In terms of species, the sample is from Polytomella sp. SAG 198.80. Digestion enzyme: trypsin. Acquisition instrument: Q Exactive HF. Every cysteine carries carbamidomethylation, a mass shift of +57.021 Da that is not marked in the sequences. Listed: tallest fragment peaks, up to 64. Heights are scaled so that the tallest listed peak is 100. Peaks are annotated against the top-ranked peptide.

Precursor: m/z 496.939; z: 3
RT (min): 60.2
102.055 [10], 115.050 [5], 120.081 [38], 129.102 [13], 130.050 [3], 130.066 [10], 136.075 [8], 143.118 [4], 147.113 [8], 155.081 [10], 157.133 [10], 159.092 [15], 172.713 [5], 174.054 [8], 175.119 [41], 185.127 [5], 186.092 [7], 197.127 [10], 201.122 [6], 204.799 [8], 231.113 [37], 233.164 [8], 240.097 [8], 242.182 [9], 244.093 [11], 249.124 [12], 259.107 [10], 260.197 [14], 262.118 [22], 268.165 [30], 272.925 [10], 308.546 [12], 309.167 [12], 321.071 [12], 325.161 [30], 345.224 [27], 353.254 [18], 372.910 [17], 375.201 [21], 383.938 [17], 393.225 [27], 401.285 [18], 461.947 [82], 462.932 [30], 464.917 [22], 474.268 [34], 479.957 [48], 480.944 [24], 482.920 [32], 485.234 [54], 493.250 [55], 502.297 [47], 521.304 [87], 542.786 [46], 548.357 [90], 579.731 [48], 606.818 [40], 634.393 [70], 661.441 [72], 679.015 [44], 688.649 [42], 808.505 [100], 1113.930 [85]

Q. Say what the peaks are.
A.
147.113 y1
260.197 y2
521.304 y4
634.393 y5
115.050 b2
244.093 b3
485.234 b5
129.102 y1-18
102.055 imm E
120.081 imm F

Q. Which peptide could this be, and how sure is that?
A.
  GGEQLLEQIFNLK (0.99)

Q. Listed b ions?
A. b2, b3 and b5.

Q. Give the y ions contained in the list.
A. y1, y2, y4 and y5.

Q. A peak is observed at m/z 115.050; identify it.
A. The ion b2 accounts for m/z 115.050: the first 2 residues (GG), charge 1+.